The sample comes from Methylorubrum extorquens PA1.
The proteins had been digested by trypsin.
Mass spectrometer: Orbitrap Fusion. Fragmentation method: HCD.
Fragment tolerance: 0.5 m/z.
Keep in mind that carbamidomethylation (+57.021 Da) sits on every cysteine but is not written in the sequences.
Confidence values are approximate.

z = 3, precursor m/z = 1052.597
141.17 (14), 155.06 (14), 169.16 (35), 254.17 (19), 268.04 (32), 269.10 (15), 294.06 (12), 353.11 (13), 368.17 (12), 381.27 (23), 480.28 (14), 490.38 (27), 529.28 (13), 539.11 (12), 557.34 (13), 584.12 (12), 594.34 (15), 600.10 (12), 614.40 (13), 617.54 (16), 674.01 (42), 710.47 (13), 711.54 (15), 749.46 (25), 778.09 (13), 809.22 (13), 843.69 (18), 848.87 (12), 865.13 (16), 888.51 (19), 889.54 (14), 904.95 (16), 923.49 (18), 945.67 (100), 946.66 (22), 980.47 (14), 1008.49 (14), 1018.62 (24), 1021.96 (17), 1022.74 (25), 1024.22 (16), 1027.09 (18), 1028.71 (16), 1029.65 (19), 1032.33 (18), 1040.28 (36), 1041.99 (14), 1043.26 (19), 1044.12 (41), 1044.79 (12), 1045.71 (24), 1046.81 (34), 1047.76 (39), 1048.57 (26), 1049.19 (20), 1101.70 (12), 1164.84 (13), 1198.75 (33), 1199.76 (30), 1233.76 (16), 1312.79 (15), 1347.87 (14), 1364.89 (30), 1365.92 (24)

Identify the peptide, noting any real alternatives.
GAGEEIGPVLGLASLPAVLVNPGVPVSTAPVFK - 0.99

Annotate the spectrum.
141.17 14 unassigned
155.06 14 unassigned
169.16 35 unassigned
254.17 19 unassigned
268.04 32 unassigned
269.10 15 unassigned
294.06 12 unassigned
353.11 13 unassigned
368.17 12 unassigned
381.27 23 unassigned
480.28 14 unassigned
490.38 27 y4+
529.28 13 unassigned
539.11 12 unassigned
557.34 13 b6+
584.12 12 unassigned
594.34 15 unassigned
600.10 12 y12++
614.40 13 b7+
617.54 16 unassigned
674.01 42 unassigned
710.47 13 unassigned
711.54 15 b8+
749.46 25 y7+
778.09 13 unassigned
809.22 13 unassigned
843.69 18 unassigned
848.87 12 unassigned
865.13 16 unassigned
888.51 19 unassigned
889.54 14 unassigned
904.95 16 unassigned
923.49 18 b10+
945.67 100 y9+
946.66 22 y9+ iso1
980.47 14 b11+
1008.49 14 unassigned
1018.62 24 unassigned
1021.96 17 unassigned
1022.74 25 unassigned
1024.22 16 unassigned
1027.09 18 unassigned
1028.71 16 unassigned
1029.65 19 unassigned
1032.33 18 y21++
1040.28 36 unassigned
1041.99 14 unassigned
1043.26 19 unassigned
1044.12 41 unassigned
1044.79 12 y10+
1045.71 24 unassigned
1046.81 34 prec-H2O+++
1047.76 39 b23-H2O++
1048.57 26 unassigned
1049.19 20 unassigned
1101.70 12 y11+
1164.84 13 b13+ or y24-H2O++
1198.75 33 y12+
1199.76 30 y12+ iso1
1233.76 16 b14-H2O+
1312.79 15 y13+
1347.87 14 unassigned
1364.89 30 b15+
1365.92 24 b15+ iso1